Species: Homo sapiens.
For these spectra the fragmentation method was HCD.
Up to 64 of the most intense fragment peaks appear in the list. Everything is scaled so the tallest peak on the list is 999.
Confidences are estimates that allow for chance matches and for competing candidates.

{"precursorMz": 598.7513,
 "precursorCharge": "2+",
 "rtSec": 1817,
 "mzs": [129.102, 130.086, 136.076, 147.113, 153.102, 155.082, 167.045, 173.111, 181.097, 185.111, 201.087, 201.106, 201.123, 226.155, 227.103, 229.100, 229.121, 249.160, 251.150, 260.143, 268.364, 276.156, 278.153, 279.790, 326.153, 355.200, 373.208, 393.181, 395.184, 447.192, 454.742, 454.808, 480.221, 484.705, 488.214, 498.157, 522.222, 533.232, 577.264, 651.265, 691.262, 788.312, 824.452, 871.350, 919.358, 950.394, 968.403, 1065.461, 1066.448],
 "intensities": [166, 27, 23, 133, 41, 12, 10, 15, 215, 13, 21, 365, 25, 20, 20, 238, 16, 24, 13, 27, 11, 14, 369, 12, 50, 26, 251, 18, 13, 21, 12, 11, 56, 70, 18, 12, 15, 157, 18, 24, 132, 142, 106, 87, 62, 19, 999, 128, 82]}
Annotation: y1 (147.113), y2 (278.153), y3 (393.181), y4 (522.222), y5 (651.265), y7 (871.350), y8 (968.403), y8^2 (484.705), y9 (1065.461), y9^2 (533.232), b2 (229.100), b3 (326.153), b8 (919.358), y1-H2O (129.102), y1-NH3 (130.086), y2-H2O (260.143), y8-H2O (950.394), a2 (201.106), internal PG (155.082), internal PGYEED (691.262), imm(Y) (136.076)
Peptide call: MPPGYEEDMK
Est. probability: 0.99
Runners-up: none close
Mods: none
Elemental formula: C51H77N11O18S2
Theoretical neutral mass: 1195.4889 Da
Error: -0.8 ppm
Explained intensity: 72%
Protein match: N-alpha-acetyltransferase 15, NatA auxiliary subunit (NAA15, Q9BXJ9)
Position in protein: 839-848
Species: Homo sapiens
Residues the ladder does not order: G4-Y5